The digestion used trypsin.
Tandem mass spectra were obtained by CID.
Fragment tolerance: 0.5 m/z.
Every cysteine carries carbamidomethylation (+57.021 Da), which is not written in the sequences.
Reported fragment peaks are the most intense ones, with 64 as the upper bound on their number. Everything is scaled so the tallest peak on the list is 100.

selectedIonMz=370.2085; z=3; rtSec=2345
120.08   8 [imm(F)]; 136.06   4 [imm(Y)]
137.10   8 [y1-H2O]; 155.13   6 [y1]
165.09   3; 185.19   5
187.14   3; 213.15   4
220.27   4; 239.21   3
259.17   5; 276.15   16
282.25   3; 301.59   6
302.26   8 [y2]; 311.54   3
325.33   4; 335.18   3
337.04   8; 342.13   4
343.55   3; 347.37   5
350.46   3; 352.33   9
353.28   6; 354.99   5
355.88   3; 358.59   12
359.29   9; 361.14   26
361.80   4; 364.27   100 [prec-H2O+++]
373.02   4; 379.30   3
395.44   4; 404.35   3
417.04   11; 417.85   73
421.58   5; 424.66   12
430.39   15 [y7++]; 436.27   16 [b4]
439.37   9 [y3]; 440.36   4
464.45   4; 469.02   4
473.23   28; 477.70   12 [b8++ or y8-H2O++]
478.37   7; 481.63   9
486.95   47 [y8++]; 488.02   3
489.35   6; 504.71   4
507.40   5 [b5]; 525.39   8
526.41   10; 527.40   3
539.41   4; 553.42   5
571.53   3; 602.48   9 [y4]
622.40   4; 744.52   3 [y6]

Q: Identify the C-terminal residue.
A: K = lysine.

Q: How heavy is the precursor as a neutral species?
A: 1107.604 Da, which is the difference m/z − 1.00728 multiplied by 3.

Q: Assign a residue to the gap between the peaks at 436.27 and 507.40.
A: The residue mass of alanine (A) is 71.04, which matches the gap of 71.13.

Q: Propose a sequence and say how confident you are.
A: K[+8.0142]LDAAYHFK[+8.0142]
Confidence: 0.99
Also possible: none